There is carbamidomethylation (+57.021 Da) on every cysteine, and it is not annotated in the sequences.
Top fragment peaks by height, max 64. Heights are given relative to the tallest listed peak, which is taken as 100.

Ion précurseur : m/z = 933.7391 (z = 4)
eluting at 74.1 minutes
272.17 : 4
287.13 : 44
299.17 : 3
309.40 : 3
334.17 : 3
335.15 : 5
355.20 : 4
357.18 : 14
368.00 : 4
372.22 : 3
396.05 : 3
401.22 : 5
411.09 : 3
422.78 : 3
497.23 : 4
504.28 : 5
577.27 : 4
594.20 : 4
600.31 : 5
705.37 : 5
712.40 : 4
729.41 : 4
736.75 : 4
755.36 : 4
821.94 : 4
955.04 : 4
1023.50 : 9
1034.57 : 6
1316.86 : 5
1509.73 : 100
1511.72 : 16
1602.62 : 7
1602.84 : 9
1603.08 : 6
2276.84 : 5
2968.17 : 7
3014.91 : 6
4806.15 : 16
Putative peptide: TNAINAVKLGELLNNSTLQDIPNFQGFNKELCR
Assignment confidence: 60%
Other possibilities: something else (confidence 40%)
Labelled peaks:
- 287.13: b3
- 299.17: int. NAI
- 335.15: y2
- 357.18: int. LQD
- 497.23: b5-NH3
- 577.27: y4
- 705.37: y5
- 755.36: y12^2+
- 1023.50: y8
- 1509.73: y12

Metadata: The sample is from Schistosoma mansoni. Recorded for this sample: material: esophageal fragment; time: adult, 45 days after mouse infection. Protein digestion was performed with trypsin.